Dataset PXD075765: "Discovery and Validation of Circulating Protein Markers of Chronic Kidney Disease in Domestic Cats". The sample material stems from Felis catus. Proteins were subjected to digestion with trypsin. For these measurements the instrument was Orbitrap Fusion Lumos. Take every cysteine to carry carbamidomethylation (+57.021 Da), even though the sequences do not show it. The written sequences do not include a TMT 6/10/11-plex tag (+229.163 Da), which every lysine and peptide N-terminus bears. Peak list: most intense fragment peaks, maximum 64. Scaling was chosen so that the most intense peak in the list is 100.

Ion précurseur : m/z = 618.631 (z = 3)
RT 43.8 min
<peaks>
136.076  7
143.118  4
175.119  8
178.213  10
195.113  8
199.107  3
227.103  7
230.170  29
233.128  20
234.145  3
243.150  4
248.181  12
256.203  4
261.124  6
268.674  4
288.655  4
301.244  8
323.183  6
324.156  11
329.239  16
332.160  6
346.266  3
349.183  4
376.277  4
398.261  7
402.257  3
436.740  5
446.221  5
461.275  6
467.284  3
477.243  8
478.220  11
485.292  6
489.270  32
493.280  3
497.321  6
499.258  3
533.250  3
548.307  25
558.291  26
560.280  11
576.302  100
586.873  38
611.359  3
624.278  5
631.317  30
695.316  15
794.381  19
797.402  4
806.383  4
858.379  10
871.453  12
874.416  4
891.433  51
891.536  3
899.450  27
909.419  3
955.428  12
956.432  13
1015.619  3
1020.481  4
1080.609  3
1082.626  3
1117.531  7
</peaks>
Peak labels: 136.076 = imm. Y, 175.119 = y1, 195.113 = PP internal, 199.107 = PE-CO internal, 227.103 = PE internal, 230.170 = tag ion, 233.128 = PY-CO internal, 261.124 = PY internal, 301.244 = a1, 324.156 = PPE internal, 329.239 = b1, 332.160 = y3-NH3, 349.183 = y3, 446.221 = y8-CH4SO²⁺, 461.275 = a2, 477.243 = y4, 478.220 = y8²⁺, 489.270 = b2, 548.307 = a3, 558.291 = b3-H2O, 560.280 = y5-CH4SO, 576.302 = b3, 624.278 = y5, 631.317 = y6-CH4SO, 695.316 = y6, 794.381 = y7-CH4SO, 858.379 = y7, 871.453 = a6, 891.433 = y8-CH4SO, 899.450 = b6, 955.428 = y8, 956.432 = y8 iso1, 1020.481 = y9-CH4SO, 1117.531 = y10-CH4SO
Potential peptides:
* VCSPPEPYAM(ox)QSSR (confidence 0.99)
Organism: Felis catus